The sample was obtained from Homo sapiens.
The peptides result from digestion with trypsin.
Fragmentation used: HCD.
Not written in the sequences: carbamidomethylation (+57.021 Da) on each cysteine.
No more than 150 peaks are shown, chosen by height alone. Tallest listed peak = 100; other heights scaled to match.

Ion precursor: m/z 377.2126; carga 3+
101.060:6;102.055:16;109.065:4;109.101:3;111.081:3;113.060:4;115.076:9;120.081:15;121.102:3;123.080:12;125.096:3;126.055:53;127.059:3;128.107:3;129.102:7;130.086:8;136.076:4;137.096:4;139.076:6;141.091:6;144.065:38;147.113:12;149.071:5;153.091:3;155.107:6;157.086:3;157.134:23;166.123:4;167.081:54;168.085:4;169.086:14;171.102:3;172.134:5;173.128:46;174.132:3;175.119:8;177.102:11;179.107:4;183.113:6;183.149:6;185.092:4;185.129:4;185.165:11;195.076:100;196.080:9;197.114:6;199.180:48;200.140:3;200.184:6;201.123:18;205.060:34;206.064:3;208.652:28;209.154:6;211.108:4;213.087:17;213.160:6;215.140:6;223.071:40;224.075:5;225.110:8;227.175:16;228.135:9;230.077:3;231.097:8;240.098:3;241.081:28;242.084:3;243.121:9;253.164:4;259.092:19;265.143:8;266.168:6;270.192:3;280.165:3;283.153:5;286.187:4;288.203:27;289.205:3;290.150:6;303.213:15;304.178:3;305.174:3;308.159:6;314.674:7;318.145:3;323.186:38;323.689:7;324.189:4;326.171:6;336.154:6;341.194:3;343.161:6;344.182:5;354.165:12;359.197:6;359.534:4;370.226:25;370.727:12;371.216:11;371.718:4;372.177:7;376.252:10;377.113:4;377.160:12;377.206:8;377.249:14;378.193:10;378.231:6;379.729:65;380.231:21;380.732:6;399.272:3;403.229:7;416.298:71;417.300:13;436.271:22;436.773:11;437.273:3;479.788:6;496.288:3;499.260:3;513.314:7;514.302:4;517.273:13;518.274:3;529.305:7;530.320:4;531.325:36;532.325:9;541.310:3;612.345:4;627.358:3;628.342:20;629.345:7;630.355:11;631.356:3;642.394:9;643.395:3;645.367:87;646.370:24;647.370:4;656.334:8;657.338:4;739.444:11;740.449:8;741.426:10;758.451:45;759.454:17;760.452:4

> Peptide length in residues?
The peptide is 9 residues long.

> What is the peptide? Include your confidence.
[Acetyl]-ESILNDIRK - 99%

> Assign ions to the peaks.
y1 147.113
y2 303.213
y3 416.298
y3 2+ 208.652
y4 531.325
y4 2+ 266.168
y5 645.367
y5 2+ 323.186
y6 758.451
y6 2+ 379.729
y7 2+ 436.271
y8 2+ 479.788
b2 259.092
b3 372.177
y1-H2O 129.102
y1-NH3 130.086
y2-NH3 286.187
y3-NH3 399.272
y3-NH3 2+ 200.140
y4-H2O 513.314
y4-NH3 514.302
y5-H2O 627.358
y5-NH3 628.342
y5-NH3 2+ 314.674
y6-NH3 741.426
y6-NH3 2+ 371.216
b2-H2O 241.081
b3-H2O 354.165
a1 144.065
a2 231.097
a3 344.182
internal-SI-CO 173.128
internal-SI-H2O 183.113
internal-IL-CO 199.180
internal-SI 201.123
internal-IL 227.175
internal-LN 228.135
internal-ND 230.077
internal-IR 270.192
internal-LND 343.161
internal-NDIR 499.260
immonium E 102.055
internal-SI-CO iso1 174.132
internal-IL-CO iso1 200.184
y3 2+ iso1 209.154
b2-H2O iso1 242.084
y5 2+ iso1 323.689
y5 2+ iso2 324.189
y6-NH3 2+ iso1 371.718
y6 2+ iso1 380.231
y6 2+ iso2 380.732
y3 iso1 417.300
y7 2+ iso1 436.773
y7 2+ iso2 437.273
y4 iso1 532.325
y5-NH3 iso1 629.345
y5 iso1 646.370
y5 iso2 647.370
y6 iso1 759.454
y6 iso2 760.452

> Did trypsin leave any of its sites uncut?
The chain stayed uncut after R8, which makes 1.